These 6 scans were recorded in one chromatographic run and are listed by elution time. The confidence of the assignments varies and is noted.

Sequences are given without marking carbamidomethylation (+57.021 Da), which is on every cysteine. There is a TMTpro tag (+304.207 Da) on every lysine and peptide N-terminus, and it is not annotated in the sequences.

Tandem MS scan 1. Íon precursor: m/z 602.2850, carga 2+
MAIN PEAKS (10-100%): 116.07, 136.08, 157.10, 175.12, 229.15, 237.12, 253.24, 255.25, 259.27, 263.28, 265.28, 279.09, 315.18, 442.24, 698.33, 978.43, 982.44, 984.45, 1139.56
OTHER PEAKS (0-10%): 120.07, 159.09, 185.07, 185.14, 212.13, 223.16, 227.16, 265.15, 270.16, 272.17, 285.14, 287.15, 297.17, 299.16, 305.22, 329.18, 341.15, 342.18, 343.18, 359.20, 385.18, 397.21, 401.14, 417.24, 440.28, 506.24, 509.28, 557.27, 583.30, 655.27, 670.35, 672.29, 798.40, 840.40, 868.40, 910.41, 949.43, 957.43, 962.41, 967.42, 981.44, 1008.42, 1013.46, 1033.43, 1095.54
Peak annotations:
136.08 imm Y
175.12 y1
272.17 y2
342.18 y3-NH3
359.20 y3
440.28 a1
442.24 y4-CH4SO
506.24 y4
557.27 y5-CH4SO
583.30 b2
698.33 b3
868.40 b5-CH4SO
Proposed peptide: YDDM[+15.9949]SPR
Reliability: 70%

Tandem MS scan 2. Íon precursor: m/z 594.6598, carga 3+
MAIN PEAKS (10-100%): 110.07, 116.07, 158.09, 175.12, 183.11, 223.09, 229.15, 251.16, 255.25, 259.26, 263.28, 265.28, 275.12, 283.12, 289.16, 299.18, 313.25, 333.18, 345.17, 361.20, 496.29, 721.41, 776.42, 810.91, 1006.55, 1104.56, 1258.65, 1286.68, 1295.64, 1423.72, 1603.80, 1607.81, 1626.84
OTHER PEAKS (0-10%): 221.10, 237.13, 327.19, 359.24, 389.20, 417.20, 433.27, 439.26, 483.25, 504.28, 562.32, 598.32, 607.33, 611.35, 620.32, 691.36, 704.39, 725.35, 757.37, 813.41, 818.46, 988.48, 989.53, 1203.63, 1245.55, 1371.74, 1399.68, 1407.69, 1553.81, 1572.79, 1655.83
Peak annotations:
110.07 imm H
158.09 y1-NH3
175.12 y1
359.24 y3
361.20 y6 2+
433.27 b1
439.26 y7 2+
496.29 y4
562.32 b2
607.33 y5-NH3
704.39 y6-NH3
721.41 y6
776.42 b4
989.53 y8-NH3
1006.55 y8
1104.56 y9-NH3
1203.63 y10-NH3
1286.68 b8
1423.72 b9
Proposed peptide: QEVDERPQHALR
Reliability: 99%

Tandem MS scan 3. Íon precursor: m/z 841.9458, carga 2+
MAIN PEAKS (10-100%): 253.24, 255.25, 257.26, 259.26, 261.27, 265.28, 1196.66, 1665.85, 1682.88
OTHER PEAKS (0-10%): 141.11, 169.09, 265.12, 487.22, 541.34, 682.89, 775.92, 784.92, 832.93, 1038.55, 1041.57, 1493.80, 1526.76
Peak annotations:
487.22 y5
682.89 b7 2+
775.92 b9 2+
832.93 parent-H2O 2+
1196.66 b5
1493.80 b8
1682.88 parent
Proposed peptide: QESKDPAEGN
Reliability: 85%

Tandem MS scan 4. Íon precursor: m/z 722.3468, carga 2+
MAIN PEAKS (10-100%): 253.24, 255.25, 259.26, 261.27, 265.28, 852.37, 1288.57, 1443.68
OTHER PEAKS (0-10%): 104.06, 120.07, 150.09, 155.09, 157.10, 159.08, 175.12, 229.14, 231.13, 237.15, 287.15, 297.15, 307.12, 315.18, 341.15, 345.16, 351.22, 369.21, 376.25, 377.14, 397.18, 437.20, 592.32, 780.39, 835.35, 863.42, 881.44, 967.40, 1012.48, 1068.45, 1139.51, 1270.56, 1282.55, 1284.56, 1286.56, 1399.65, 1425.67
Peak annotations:
104.06 imm M
175.12 y1
376.25 b1
592.32 b3
780.39 b5
835.35 y7-NH3
852.37 y7
863.42 b6-H2O
881.44 b6
967.40 y8
1012.48 b7
1068.45 y9
1443.68 parent
Proposed peptide: ATDMGTMQER
Reliability: 90%

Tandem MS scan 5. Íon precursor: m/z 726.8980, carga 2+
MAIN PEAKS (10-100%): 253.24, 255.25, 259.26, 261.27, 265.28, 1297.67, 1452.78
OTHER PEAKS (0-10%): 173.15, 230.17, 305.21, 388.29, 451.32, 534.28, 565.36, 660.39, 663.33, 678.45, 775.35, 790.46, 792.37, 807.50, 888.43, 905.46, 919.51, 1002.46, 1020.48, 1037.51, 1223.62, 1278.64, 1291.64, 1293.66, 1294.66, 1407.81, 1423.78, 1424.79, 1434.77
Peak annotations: no assignments
Proposed peptide: unassigned

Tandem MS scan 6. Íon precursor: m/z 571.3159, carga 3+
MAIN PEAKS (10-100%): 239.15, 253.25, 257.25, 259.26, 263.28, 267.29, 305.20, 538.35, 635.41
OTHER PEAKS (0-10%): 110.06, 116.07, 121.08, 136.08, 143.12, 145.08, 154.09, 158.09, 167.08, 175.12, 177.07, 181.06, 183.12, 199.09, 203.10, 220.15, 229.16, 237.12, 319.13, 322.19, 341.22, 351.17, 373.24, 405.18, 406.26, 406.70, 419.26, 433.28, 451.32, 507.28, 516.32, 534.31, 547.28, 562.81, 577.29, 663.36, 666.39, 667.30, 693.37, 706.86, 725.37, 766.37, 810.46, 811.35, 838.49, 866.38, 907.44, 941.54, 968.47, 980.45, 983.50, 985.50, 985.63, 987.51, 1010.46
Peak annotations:
451.32 y1
516.32 b3-H2O
534.31 b3
538.35 y2
635.41 y3
663.36 b4
907.44 b6
Proposed peptide: GATEEDGIPSK
Reliability: 45%
Also possible: QETREEPSK (25%)
Another sequence also explains some of the peaks.

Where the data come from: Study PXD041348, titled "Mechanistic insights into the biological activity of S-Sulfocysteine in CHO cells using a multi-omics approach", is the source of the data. The sample was obtained from Cricetulus griseus. Recorded for this sample: run type: fraction series; strain: CHO-K1 GS; material: cells; extract: tryptic peptides, high pH reversed-phase fraction; fraction: fraction 1. enzyme=trypsin. Data were collected on timsTOF Pro.